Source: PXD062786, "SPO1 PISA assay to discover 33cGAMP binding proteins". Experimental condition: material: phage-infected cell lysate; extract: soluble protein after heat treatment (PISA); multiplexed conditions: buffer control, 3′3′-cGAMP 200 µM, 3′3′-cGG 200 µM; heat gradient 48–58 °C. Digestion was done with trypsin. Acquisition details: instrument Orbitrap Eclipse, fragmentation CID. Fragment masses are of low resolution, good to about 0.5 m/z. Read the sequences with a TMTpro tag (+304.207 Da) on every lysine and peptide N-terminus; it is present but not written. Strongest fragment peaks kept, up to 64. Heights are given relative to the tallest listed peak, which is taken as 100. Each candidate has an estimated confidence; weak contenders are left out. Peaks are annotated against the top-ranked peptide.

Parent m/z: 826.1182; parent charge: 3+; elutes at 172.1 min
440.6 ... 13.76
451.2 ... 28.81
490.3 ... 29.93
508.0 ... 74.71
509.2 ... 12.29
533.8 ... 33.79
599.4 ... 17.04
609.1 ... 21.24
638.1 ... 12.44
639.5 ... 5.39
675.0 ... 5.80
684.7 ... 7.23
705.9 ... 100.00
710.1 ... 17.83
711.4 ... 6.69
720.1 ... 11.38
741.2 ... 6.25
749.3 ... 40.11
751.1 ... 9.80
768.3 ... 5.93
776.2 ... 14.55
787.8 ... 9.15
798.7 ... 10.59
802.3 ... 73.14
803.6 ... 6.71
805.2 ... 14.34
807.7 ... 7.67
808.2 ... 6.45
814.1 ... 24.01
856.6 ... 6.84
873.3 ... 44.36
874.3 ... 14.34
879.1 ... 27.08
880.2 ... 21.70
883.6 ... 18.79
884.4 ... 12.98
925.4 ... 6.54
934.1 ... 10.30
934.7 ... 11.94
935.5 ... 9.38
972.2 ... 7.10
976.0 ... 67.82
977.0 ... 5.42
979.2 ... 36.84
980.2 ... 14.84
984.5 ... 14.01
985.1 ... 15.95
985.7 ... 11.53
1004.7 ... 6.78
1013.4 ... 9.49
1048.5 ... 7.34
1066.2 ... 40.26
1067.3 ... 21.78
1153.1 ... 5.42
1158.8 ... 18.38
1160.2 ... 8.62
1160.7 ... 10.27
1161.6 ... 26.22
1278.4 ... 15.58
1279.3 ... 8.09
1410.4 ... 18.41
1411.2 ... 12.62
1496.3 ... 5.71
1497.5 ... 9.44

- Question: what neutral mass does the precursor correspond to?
  The m/z less the proton mass (1.00728), all multiplied by 3, is 2475.333 Da.

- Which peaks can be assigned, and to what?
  {"y2 +GK": 508.0, "y3 +T": 609.1, "y4 +T": 710.1, "y5 +Y": 873.3, "y8²⁺ +PDI": 599.4, "y10 +PD": 1410.4, "y10²⁺": 705.9, "y11 +S": 1497.5, "y11²⁺": 749.3, "y12²⁺ +V": 798.7, "b3 +SVF": 638.1, "b4 +I": 751.1, "b5²⁺ +E": 440.6, "b6 +V": 979.2, "b7 +S": 1066.2, "b7²⁺": 533.8, "b9 +PD": 1278.4, "b9²⁺": 639.5, "b12²⁺ +PDI": 802.3, "b13²⁺ +Y": 883.6, "b14²⁺ +T": 934.7, "b16²⁺ +TG": 1013.4, "b14-H2O²⁺": 925.4, "b15-H2O²⁺": 976.0, "y2 isotope": 509.2, "y5 isotope": 874.3, "b6 isotope": 980.2, "b7 isotope": 1067.3, "b9 isotope": 1279.3, "y10 isotope": 1411.2}

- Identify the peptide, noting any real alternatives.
  SVFIEVSPDPDIYTTGK
ID confidence: 99%

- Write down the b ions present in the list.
  b3, b4, b5, b6, b7, b9, b12, b13, b14 and b16.

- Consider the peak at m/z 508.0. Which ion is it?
  For m/z 508.0, the assignment is y2: the last 2 residues (GK), charge 1+.